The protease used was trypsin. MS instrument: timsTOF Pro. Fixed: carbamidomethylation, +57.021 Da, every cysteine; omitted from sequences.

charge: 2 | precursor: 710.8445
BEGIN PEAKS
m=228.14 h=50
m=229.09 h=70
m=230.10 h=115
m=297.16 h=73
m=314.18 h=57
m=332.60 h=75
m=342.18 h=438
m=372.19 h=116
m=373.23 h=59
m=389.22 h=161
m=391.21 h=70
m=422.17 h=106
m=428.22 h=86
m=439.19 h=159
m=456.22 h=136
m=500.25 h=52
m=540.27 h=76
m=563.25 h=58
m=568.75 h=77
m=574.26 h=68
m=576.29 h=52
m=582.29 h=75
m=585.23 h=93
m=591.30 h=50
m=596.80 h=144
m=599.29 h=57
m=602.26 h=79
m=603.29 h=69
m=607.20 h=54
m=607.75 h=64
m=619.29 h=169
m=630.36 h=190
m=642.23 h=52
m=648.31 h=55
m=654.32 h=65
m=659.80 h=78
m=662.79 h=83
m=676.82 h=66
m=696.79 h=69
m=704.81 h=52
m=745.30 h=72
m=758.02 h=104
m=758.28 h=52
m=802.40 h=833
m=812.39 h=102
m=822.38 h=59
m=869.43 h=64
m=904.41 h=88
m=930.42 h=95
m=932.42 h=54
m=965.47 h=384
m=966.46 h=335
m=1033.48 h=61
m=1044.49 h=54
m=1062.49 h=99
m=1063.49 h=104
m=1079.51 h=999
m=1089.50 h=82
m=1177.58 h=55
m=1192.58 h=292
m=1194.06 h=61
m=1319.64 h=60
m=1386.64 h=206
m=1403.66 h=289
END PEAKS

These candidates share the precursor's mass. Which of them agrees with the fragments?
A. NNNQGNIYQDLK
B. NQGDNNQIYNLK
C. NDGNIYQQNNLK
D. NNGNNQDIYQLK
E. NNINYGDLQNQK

Candidate E: NNINYGDLQNQK. Matches (b and y ions) = 3 for A, 0 for B, 0 for C, 3 for D and 13 for E.

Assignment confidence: 0.99
Peaks accounted for: 389.22 [y3] | 630.36 [y5] | 802.40 [y7] | 965.47 [y8] | 1079.51 [y9] | 540.27 [y9^2] | 1192.58 [y10] | 596.80 [y10^2] | 229.09 [b2] | 342.18 [b3] | 456.22 [b4] | 619.29 [b5] | 904.41 [b8] | 372.19 [y3-17] | 500.25 [y4-17] | 1062.49 [y9-17] | 439.19 [b4-17] | 602.26 [b5-17] | 314.18 [a3] | 428.22 [a4] | 228.14 [internal NI] | 1063.49 [y9-17+i]